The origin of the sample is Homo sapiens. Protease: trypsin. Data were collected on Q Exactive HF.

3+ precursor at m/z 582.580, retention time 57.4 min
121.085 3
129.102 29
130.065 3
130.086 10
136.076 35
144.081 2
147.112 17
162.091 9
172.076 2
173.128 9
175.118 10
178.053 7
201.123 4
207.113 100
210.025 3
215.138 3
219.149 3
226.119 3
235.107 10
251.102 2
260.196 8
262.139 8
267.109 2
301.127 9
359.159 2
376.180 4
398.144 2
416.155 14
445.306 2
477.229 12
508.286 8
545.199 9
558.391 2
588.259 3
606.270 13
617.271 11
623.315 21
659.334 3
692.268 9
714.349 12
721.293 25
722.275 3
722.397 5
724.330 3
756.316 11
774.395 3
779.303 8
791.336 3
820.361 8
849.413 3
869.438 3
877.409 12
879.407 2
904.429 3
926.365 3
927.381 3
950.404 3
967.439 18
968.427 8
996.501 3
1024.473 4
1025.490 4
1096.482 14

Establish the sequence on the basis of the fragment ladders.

Precursor neutral mass is 1744.718 Da (m/z 582.580, charge state 3+).

y series, read from the C-terminus, starting from water plus a proton (19.018):
y1 147.112: +128.094 = K
y2 262.139: +115.027 = D
y3 376.180: +114.041 = N
y4 477.229: +101.049 = T
y5 606.270: +129.041 = E
y6 721.293: +115.023 = D
y7 820.361: +99.068 = V
y8 967.439: +147.078 = F
y9 1096.482: +129.043 = tentatively E
How far from the last y ion to MH+? 649.24 = a gap of unknown composition

b series read N-terminus first; origin at a proton (1.007):
b2 235.107: +234.100 = a gap that fits A + Y, or F + S, or H + P (order open)
b ion 779.303: +544.196 = a gap of unknown composition
b ion 926.365: +147.062 = F

Joining the ladders at b 235.107 and y 1096.482: 415.14 = a gap of unknown composition

Together the steps give [234.100][415.14][129.043]FVDETNDK, with each open stretch written as its mass.

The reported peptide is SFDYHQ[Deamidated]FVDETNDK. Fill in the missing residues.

234.100 Da is SF, whose residues add up to 234.100.
415.14 Da is DYH, whose residues add up to 415.149.
129.043 Da is Q[Deamidated], whose residues add up to 129.043.
Calculated mass 1744.722 Da; observed 1744.718 Da.

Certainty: firm
Peak labels: 129.10 (y1-H2O) | 130.09 (y1-NH3) | 136.08 (imm Y) | 147.11 (y1) | 207.11 (a2) | 235.11 (b2) | 262.14 (y2) | 267.11 (int(HQ[Deamidated])) | 301.13 (int(YH)) | 359.16 (y3-NH3) | 376.18 (y3) | 416.16 (int(DYH)) | 477.23 (y4) | 545.20 (int(DYHQ[Deamidated])) | 588.26 (y5-H2O) | 606.27 (y5) | 617.27 (y10^2+) | 721.29 (y6) | 756.32 (y12^2+) | 779.30 (b6) | 820.36 (y7) | 926.37 (b7) | 950.40 (y8-NH3) | 967.44 (y8) | 1096.48 (y9)